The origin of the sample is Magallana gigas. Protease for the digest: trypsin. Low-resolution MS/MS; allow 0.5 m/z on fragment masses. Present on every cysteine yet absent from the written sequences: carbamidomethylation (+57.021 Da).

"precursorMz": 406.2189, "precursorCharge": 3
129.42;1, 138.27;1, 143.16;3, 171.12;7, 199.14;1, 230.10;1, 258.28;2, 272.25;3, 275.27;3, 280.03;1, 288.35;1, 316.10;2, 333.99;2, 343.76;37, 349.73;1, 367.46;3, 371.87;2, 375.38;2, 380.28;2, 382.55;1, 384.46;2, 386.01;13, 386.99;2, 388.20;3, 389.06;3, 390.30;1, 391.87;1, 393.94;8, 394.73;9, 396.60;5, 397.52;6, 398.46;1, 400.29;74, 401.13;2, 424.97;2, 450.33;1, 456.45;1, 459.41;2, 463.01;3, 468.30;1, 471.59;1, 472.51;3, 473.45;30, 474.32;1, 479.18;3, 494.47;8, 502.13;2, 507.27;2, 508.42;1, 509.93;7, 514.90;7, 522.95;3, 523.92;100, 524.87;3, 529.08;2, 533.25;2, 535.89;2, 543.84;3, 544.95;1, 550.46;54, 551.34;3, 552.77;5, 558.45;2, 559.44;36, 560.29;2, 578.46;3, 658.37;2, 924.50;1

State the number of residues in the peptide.
11 residues long.

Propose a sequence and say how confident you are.
VATPVSEEEKK (high)

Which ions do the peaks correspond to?
143.16: a2; 171.12: b2; 272.25: b3; 275.27: y2; 343.76: y9-H2O 3+; 400.29: parent-H2O 3+; 424.97: y7 2+; 473.45: y8 2+; 523.92: y9 2+; 533.25: y4; 550.46: y10-H2O 2+; 559.44: y10 2+

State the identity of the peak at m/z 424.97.
m/z 424.97: y7 2+, the last 7 residues (VSEEEKK), charge 2+.